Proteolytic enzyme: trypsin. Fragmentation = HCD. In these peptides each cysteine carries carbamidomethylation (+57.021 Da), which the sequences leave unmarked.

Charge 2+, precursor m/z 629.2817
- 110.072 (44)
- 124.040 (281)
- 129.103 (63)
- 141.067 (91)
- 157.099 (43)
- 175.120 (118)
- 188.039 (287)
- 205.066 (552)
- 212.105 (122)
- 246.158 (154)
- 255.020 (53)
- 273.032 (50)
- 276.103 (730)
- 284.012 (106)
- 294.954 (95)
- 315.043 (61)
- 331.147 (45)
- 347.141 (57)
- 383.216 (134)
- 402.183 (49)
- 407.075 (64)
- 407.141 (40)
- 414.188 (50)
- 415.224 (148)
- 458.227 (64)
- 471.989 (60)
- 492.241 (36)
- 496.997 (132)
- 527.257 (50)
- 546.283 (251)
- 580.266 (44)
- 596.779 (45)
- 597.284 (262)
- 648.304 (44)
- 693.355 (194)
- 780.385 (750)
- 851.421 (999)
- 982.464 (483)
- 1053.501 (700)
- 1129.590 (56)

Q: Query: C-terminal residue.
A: R, that is, arginine.

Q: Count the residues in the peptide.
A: It has 11 residues.

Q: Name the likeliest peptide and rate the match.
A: {"GM[+15.9949]AMASFYHAR": "very high"}

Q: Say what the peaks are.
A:
Imm-H 110.072
b2-CH4SO 141.067
y1 175.120
b2 205.066
b3-CH4SO 212.105
y2 246.158
b3 276.103
y3 383.216
b4 407.141
y9 2+ 527.257
y4 546.283
parent-CH4SO 2+ 597.284
y5 693.355
y6 780.385
y7 851.421
y8 982.464
y9 1053.501

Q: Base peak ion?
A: m/z 851.421, ion y7, the last 7 residues (ASFYHAR), charge 1+.

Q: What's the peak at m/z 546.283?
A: It is y4 at m/z 546.283: the last 4 residues (YHAR), charge 1+.